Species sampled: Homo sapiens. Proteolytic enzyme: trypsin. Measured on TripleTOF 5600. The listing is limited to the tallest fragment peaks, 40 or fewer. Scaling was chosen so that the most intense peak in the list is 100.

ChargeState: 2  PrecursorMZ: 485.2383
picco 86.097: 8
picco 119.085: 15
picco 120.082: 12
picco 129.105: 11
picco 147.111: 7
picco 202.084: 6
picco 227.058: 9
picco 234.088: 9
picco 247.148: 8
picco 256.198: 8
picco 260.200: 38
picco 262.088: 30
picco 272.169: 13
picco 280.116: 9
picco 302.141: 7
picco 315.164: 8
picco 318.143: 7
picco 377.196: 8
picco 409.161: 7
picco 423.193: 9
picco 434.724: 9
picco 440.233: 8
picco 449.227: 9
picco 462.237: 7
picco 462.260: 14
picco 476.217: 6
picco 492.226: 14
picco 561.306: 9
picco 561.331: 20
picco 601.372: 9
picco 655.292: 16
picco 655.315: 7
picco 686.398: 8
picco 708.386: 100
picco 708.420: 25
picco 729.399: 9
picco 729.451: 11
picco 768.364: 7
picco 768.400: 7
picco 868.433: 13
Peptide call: TC(+57.02)FVSDLK 99%
Formula: C42H68N10O14S; Calculated monoisotopic mass: 968.4637 Da; Precursor mass error: -1.7 ppm; Matched intensity: 32%; Protein match: Actin-related protein 10 (ACTR10, Q9NZ32); Residues: 214-221; Species: Homo sapiens; Precursor neutral mass: 968.462 Da
Fragment matches: 86.097 [immonium L/I], 120.082 [immonium F], 129.105 [y1-H2O], 247.148 [internal FV], 260.200 [y2], 262.088 [b2], 409.161 [b3], 434.724 [y7++], 462.260 [y4], 561.331 [y5], 868.433 [y7]